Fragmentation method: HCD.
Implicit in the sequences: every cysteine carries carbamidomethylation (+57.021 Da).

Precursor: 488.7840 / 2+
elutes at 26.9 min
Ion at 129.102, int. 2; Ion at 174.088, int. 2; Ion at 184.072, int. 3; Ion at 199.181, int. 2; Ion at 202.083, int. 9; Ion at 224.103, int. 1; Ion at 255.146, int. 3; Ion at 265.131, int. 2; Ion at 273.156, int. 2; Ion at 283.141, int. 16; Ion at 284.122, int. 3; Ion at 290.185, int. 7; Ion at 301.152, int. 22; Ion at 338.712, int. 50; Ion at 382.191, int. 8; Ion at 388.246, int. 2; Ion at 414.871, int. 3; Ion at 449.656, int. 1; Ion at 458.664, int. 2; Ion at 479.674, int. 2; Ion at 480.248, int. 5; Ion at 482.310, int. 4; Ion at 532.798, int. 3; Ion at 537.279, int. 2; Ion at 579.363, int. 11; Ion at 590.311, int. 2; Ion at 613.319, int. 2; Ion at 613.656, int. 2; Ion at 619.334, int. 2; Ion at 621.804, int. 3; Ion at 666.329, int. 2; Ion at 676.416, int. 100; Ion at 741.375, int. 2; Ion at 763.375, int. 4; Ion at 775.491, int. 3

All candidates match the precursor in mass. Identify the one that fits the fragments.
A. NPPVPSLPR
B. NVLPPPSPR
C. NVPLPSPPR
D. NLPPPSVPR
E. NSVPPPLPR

Option: E; peptide: NSVPPPLPR. A count of matched b and y ions gives 0 for A, 0 for B, 0 for C, 0 for D and 9 for E.

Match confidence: almost certain, 99%
Fragment annotation:
* 174.088 = a2
* 184.072 = b2-18
* 202.083 = b2
* 255.146 = y2-17
* 273.156 = a3
* 283.141 = b3-18
* 284.122 = b3-17
* 290.185 = y5^2
* 301.152 = b3
* 338.712 = y6^2
* 388.246 = y7^2
* 482.310 = y4
* 579.363 = y5
* 676.416 = y6
* 775.491 = y7